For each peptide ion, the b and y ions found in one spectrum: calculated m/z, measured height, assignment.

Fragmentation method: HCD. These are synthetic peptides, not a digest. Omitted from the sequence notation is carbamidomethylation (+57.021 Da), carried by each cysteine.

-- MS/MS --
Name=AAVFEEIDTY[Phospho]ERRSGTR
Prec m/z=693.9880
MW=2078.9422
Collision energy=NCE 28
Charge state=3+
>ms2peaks
  143.0815 | 14 <b2+>
  175.1190 | 1 <y1+>
  242.1499 | 26 <b3+>
  366.7148 | 2 <y6++>
  389.2183 | 2 <b4+>
  420.2201 | 1 <y4+>
  518.2609 | 1 <b5+>
  603.2748 | 23 <y9++>
  647.3035 | 12 <b6+>
  660.7883 | 22 <y10++>
  717.3303 | 23 <y11++>
  781.8516 | 43 <y12++>
  846.3729 | 56 <y13++>
  919.9071 | 100 <y14++>
  969.4413 | 22 <y15++>
  1004.9598 | 2 <y16++>

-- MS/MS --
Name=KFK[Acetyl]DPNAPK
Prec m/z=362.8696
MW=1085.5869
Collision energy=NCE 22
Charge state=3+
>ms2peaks
  147.1128 | 29 <y1+>
  223.6417 | 10 <b3++>
  244.1656 | 38 <y2+>
  263.6528 | 65 <y5++>
  281.1552 | 21 <b4++>
  315.2027 | 37 <y3+>
  321.1663 | 3 <y6++>
  386.7030 | 6 <b6++>
  429.2456 | 21 <y4+>
  446.2762 | 31 <b3+>
  526.2984 | 38 <y5+>
  561.3031 | 100 <b4+>
  772.3988 | 11 <b6+>

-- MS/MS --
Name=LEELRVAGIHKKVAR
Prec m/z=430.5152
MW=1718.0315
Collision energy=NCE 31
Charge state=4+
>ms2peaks
  175.1190 | 5 <y1+>
  243.1339 | 6 <b2+>
  246.1561 | 1 <y2+>
  301.2108 | 5 <y5++>
  345.2245 | 7 <y3+>
  369.7403 | 13 <y6++>
  449.9614 | 17 <y12+++>
  454.7931 | 2 <y8++>
  473.3195 | 21 <y4+>
  490.3116 | 3 <y9++>
  492.9756 | 55 <y13+++>
  535.9897 | 100 <y14+++>
  539.8458 | 2 <y10++>
  601.4144 | 12 <y5+>
  738.4733 | 1 <y6+>
  868.4887 | 5 <b8+>

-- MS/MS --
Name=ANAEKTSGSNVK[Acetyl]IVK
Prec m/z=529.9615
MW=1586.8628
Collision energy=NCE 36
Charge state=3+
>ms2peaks
  147.1128 | 56 <y1+>
  186.0873 | 76 <b2+>
  246.1812 | 50 <y2+>
  257.1244 | 11 <b3+>
  265.1891 | 3 <y4++>
  314.7232 | 5 <y5++>
  359.2653 | 32 <y3+>
  386.1670 | 2 <b4+>
  514.2620 | 2 <b5+>
  529.3708 | 100 <y4+>
  601.8588 | 33 <y11++>
  615.3097 | 8 <b6+>
  628.4392 | 38 <y5+>
  666.3801 | 7 <y12++>
  701.8986 | 15 <y13++>
  742.4822 | 26 <y6+>
  758.9201 | 6 <y14++>
  759.3632 | 4 <b8+>
  846.3952 | 2 <b9+>
  886.5356 | 28 <y8+>
  960.4381 | 8 <b10+>
  973.5677 | 42 <y9+>
  1074.6154 | 48 <y10+>
  1202.7103 | 5 <y11+>

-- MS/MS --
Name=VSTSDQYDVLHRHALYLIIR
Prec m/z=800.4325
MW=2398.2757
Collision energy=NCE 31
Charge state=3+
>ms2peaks
  175.1190 | 33 <y1+>
  187.1077 | 35 <b2+>
  401.2871 | 3 <y3+>
  490.2144 | 3 <b5+>
  499.8109 | 6 <y8++>
  514.3712 | 3 <y4+>
  577.8615 | 33 <y9++>
  618.2729 | 3 <b6+>
  646.3909 | 41 <y10++>
  677.4344 | 11 <y5+>
  702.9330 | 44 <y11++>
  752.4672 | 94 <y12++>
  769.8710 | 3 <b13++>
  790.5186 | 14 <y6+>
  805.3895 | 5 <b14++>
  809.9807 | 70 <y13++>
  861.5557 | 14 <y7+>
  891.5123 | 91 <y14++>
  955.5416 | 82 <y15++>
  998.6146 | 20 <y8+>
  1013.0551 | 59 <y16++>
  1056.5710 | 100 <y17++>
  1107.0950 | 82 <y18++>
  1150.6110 | 76 <y19++>

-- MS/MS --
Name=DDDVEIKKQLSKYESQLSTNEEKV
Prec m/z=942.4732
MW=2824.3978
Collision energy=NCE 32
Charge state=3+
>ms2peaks
  118.0863 | 1 <y1+>
  231.0612 | 21 <b2+>
  246.1812 | 41 <y2+>
  346.0881 | 100 <b3+>
  375.2238 | 14 <y3+>
  445.1565 | 28 <b4+>
  504.2664 | 5 <y4+>
  574.1991 | 35 <b5+>
  618.3093 | 7 <y5+>
  636.3275 | 3 <b11++>
  687.2832 | 8 <b6+>
  700.3750 | 22 <b12++>
  719.3570 | 7 <y6+>
  777.8859 | 4 <y13++>
  781.9067 | 15 <b13++>
  806.3890 | 24 <y7+>
  821.4020 | 4 <y14++>
  846.4280 | 13 <b14++>
  889.9440 | 7 <b15++>
  919.4731 | 15 <y8+>
  943.4731 | 30 <b8+>
  953.9733 | 8 <b16++>
  1006.0208 | 6 <y17++>
  1010.5153 | 10 <b17++>
  1047.5317 | 4 <y9+>
  1054.0314 | 6 <b18++>
  1070.0682 | 6 <y18++>
  1071.5317 | 4 <b9+>
  1126.6102 | 7 <y19++>
  1134.5637 | 13 <y10+>
  1161.5767 | 4 <b20++>
  1184.6157 | 6 <b10+>
  1191.1316 | 4 <y20++>
  1226.0979 | 4 <b21++>
  1263.6063 | 5 <y11+>
  1271.6478 | 4 <b11+>
  1290.6193 | 5 <b22++>
  1426.6697 | 5 <y12+>